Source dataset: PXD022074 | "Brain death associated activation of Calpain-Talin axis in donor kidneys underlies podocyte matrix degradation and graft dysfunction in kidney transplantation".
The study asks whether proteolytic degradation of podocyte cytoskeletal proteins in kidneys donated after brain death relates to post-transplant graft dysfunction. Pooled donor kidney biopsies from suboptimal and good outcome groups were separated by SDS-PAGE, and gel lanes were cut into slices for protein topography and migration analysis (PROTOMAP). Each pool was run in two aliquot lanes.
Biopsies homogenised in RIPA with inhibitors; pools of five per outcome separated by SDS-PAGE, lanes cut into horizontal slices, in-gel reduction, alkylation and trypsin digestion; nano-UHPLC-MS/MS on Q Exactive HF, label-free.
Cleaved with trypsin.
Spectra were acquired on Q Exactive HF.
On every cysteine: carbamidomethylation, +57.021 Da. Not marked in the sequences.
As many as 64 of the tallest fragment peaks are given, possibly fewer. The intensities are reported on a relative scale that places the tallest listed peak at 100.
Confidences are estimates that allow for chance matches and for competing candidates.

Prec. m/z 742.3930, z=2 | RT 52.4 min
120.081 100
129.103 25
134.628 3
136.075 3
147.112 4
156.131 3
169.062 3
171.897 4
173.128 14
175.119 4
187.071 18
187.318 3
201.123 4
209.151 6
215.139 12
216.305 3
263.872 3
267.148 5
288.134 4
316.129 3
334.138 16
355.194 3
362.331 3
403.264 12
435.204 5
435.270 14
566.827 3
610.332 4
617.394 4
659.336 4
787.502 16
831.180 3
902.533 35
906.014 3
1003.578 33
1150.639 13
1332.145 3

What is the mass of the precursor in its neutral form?
The value is 1482.771 Da, the product of (m/z − 1.00728) and 2.

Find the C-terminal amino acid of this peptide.
Lysine, K.

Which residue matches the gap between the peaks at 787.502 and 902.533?
Gap: 115.031 | Match: asparagine (N) with deamidation | Residue mass: 115.027

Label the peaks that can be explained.
immonium F (120.081); y1-H2O (129.103); y1 (147.112); b2-H2O (169.062); b2 (187.071); int. LT (215.139); b3-H2O (316.129); b3 (334.138); y4 (403.264); y11-H2O++ (566.827); y6 (617.394); y8 (787.502); y9 (902.533); y10 (1003.578); y11 (1150.639)

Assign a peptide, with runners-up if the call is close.
EGFFTN(+0.98)GLTLGAKK
Estimated probability: 99%

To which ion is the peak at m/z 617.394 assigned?
Identity of m/z 617.394: y6 - the last 6 residues (TLGAKK), charge 1+.